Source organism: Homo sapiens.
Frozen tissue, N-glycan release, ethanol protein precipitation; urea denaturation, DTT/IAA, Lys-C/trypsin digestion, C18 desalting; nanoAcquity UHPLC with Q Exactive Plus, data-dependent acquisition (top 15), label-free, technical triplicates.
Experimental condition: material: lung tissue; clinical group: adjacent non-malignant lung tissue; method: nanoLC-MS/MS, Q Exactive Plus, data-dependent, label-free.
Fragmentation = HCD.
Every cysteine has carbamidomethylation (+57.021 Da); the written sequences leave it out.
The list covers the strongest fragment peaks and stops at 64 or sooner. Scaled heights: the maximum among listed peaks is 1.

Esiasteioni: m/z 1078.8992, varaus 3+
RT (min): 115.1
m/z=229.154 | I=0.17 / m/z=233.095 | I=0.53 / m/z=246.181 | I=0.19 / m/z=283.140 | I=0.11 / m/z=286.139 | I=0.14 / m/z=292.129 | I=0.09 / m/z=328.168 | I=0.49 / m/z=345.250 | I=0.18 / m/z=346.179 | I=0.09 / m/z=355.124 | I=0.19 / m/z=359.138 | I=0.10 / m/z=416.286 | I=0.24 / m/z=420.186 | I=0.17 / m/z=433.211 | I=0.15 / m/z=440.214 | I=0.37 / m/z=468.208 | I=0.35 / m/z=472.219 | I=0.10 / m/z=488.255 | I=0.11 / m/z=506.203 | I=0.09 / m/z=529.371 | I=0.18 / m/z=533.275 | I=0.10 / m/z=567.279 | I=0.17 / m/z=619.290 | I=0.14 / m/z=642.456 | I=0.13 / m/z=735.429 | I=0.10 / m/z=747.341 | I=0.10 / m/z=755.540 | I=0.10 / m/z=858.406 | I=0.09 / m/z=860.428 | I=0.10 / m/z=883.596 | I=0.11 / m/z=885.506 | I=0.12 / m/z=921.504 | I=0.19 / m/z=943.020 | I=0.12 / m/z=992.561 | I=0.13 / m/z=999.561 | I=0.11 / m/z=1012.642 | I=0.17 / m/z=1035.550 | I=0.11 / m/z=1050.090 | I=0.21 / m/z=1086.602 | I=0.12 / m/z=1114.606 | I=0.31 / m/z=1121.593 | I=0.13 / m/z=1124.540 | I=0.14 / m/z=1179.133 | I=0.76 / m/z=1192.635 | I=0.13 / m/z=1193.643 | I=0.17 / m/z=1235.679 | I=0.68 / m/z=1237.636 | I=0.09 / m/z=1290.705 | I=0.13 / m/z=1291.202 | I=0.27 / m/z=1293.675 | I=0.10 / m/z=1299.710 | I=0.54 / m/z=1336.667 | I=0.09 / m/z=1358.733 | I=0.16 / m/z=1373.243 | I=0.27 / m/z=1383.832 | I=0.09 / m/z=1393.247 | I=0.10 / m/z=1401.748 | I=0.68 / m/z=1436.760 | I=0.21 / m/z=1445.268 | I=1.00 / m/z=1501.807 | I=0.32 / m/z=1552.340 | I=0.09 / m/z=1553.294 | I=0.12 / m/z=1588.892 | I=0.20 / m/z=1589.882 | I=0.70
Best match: MTISGFQIEETIDRETSGNLEQLLLAVVK (99%)
Error: -3.0 ppm
Bonds covered: 22 of 28
From protein: Annexin A5 (ANXA5, P08758)
Observed mass: 3233.676 Da
Order not shown by the fragments: R14-T16, S17-L20, V28-K29
Peak annotations: 246.18 = y2+; 345.25 = y3+; 416.29 = y4+; 529.37 = y5+; 642.46 = y6+; 755.54 = y7+; 883.60 = y8+; 1012.64 = y9+; 1383.83 = y13+; 885.51 = y16++; 943.02 = y17++; 999.56 = y18++; 1050.09 = y19++; 1114.61 = y20++; 1179.13 = y21++; 1235.68 = y22++; 1299.71 = y23++; 1373.24 = y24++; 1401.75 = y25++; 1445.27 = y26++; 1501.81 = y27++; 1552.34 = y28++; 233.10 = b2+; 346.18 = b3+; 433.21 = b4+; 229.15 = y2-NH3+; 1290.71 = y23-H2O++; 1291.20 = y23-NH3++; 1393.25 = y25-NH3++; 1436.76 = y26-NH3++; 328.17 = b3-H2O+; 472.22 = b5-H2O+; 619.29 = b6-H2O+; 747.34 = b7-H2O+; 860.43 = b8-H2O+; 292.13 = int(SGF); 420.19 = int(SGFQ)